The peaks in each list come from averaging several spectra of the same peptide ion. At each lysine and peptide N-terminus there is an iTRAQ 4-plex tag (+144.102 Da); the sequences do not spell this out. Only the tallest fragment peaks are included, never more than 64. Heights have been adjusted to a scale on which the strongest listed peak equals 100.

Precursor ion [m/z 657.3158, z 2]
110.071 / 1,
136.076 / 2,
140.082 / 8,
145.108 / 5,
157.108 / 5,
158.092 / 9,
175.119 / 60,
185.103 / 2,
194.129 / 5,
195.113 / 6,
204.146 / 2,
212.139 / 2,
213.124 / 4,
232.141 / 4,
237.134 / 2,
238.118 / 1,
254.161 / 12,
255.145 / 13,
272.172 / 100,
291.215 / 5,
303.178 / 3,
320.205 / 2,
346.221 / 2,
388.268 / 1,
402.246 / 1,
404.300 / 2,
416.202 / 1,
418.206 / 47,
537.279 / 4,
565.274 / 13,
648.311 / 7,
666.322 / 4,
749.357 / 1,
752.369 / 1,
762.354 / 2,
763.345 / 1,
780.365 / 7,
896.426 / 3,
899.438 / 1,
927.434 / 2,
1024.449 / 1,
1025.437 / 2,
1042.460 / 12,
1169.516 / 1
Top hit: SADFTNFDPR (confidence 99%)
Modified residues: only the fixed ones | Chemical formula: C55[13C]3H84N15[15N]O19 | Calculated monoisotopic mass: 1312.6170 Da | Matched intensity: 87% | Cleavages seen: 9 of 9 | Residues the ladder does not order: none
Assigned peaks: 175.119 [y1], 272.172 [y2], 648.311 [y5], 749.357 [y6], 896.426 [y7], 232.141 [b1], 303.178 [b2], 418.206 [b3], 565.274 [b4], 666.322 [b5], 780.365 [b6], 927.434 [b7], 1042.460 [b8], 157.108 [y1-H2O], 158.092 [y1-NH3], 254.161 [y2-H2O], 255.145 [y2-NH3], 762.354 [b6-H2O], 763.345 [b6-NH3], 1024.449 [b8-H2O], 1025.437 [b8-NH3], 204.146 [a1], 537.279 [a4], 752.369 [a6], 899.438 [a7], 145.108 [intact tag]

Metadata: The biological source of the sample is Plasmodium falciparum. Fragmentation mode: HCD.